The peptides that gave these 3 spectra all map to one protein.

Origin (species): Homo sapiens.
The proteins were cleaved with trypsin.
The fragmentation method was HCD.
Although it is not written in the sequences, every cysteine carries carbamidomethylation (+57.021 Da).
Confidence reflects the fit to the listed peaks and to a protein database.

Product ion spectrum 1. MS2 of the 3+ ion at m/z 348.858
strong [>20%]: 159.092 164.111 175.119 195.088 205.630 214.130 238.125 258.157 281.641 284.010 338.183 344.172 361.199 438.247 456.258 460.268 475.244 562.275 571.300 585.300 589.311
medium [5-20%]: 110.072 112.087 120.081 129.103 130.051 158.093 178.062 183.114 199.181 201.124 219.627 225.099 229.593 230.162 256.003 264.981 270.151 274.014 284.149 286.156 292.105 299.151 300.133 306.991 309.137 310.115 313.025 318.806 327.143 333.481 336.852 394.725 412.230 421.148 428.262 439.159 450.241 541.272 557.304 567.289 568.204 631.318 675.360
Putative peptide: RTPTEVWR
Confidence in the match: 99%
Peaks accounted for:
y1	175.119
y2	361.199
y3	460.268
y4	589.311
b2	258.157
b4	456.258
b5	585.300
y1-NH3	158.093
y2-NH3	344.172
y4-H2O	571.300
y4-H2O++	286.156
b3-NH3	338.183
b4-H2O	438.247
b4-H2O++	219.627
b5-H2O	567.289
b5-H2O++	284.149
a2	230.162
a4	428.262
a5	557.304
immonium R-NH3	112.087
immonium W	159.092

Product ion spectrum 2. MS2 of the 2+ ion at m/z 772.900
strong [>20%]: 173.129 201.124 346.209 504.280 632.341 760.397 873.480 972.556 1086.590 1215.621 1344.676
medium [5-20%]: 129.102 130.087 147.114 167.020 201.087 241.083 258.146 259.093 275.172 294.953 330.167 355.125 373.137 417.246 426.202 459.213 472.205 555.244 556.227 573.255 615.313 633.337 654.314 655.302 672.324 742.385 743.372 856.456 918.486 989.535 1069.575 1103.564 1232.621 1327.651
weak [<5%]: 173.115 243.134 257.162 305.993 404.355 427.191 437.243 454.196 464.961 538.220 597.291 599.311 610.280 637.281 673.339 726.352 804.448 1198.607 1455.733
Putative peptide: TVEQ(deam)NVLQQSAAQK
Confidence in the match: 99%
Peaks accounted for:
y1	147.114
y2	275.172
y3	346.209
y4	417.246
y5	504.280
y6	632.341
y7	760.397
y8	873.480
y8++	437.243
y9	972.556
y10	1086.590
y11	1215.621
y12	1344.676
b2	201.124
b3	330.167
b4	459.213
b5	573.255
b6	672.324
y1-H2O	129.102
y1-NH3	130.087
y2-H2O	257.162
y2-NH3	258.146
y6-NH3	615.313
y7-H2O	742.385
y7-NH3	743.372
y8-NH3	856.456
y10-NH3	1069.575
y11-NH3	1198.607
y11-H2O++	599.311
y12-NH3	1327.651
b5-H2O	555.244
b5-NH3	556.227
b6-H2O	654.314
b6-NH3	655.302
a2	173.129
int EQ(deam)-H2O	241.083
int EQ(deam)	259.093
int EQ(deam)N-H2O	355.125
int EQ(deam)N	373.137
int VEQ(deam)N	472.205

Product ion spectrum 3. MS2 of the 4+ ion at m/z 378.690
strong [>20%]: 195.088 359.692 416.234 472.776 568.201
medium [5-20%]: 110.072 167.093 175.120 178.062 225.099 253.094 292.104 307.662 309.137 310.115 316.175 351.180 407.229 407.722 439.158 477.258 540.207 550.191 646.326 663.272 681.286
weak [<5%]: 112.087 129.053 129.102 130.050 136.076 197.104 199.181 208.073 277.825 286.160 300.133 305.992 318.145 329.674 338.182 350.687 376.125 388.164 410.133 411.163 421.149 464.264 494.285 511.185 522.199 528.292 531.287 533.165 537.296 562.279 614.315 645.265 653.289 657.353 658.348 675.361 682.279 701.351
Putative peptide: GHDEELISHYRR
Confidence in the match: 99%
Peaks accounted for:
y1	175.120
y3	494.285
y4++	316.175
y5++	359.692
y6++	416.234
y6+++	277.825
y7++	472.776
y8++	537.296
b2	195.088
b3	310.115
b4	439.158
b5	568.201
b6	681.286
y3-NH3	477.258
y4-NH3	614.315
y4-NH3++	307.662
y5-NH3	701.351
y5-H2O++	350.687
y5-NH3++	351.180
y6-H2O++	407.229
y6-NH3++	407.722
y7-NH3++	464.264
y8-H2O++	528.292
b3-H2O	292.104
b4-H2O	421.149
b5-H2O	550.191
b6-H2O	663.272
a2	167.093
a4	411.163
a5	540.207
a6	653.289
int SH-CO	197.104
int SH	225.099
int HD	253.094
int ISH	338.182
int SHY	388.164
immonium H	110.072
immonium R-NH3	112.087
immonium Y	136.076

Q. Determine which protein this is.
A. Ubiquitin carboxyl-terminal hydrolase 25 (USP25, Q9UHP3).

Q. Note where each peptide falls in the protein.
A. TVEQNVLQQSAAQK (2-15), RTPTEVWR (146-153), GHDEELISHYRR (918-929).

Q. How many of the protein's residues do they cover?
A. 34 of 1055 residues covered (3%).